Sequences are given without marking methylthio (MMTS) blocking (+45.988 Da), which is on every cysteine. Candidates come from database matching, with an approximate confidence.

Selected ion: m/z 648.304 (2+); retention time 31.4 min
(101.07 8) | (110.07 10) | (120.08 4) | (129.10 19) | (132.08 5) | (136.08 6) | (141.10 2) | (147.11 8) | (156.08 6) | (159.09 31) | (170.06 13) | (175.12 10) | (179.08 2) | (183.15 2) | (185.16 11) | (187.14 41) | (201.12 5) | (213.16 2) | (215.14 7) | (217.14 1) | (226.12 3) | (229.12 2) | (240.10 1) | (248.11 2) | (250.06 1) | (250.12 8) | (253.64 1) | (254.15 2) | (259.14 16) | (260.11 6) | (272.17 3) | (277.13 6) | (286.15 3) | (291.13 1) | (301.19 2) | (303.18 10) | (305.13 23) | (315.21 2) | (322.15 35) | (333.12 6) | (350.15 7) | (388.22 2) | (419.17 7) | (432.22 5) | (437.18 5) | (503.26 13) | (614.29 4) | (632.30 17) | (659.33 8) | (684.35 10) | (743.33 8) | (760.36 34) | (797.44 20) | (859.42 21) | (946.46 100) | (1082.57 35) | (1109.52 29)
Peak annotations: y1 +R at 175.12 | y2 +Q at 303.18 | y3 +E at 432.22 | y4 +A at 503.26 | y5 +E at 632.30 | y6 +Q at 760.36 | y7 +V at 859.42 | y8 +S at 946.46 | y9 +Y at 1109.52 | b2 +WY at 350.15 | b3 +S at 437.18 | y5-H2O at 614.29 | y6-NH3 at 743.33 | b3-H2O at 419.17 | a2 at 322.15 | imm Q at 101.07 | imm Y at 136.08 | imm W at 159.09
Top candidate: WYSVQEAEQR (0.99)
Modifications: none
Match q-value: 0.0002
Protein: Uromodulin-like 1 (TECTA, A0AAD8DIN8)
Measured neutral mass: 1294.593 Da
Stretches of unproven order: none

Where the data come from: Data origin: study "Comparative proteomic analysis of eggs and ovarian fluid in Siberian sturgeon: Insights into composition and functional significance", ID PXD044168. The sample derives from Acipenser baerii. Peptides were produced with trypsin as the protease. Which instrument? Orbitrap Exploris 480.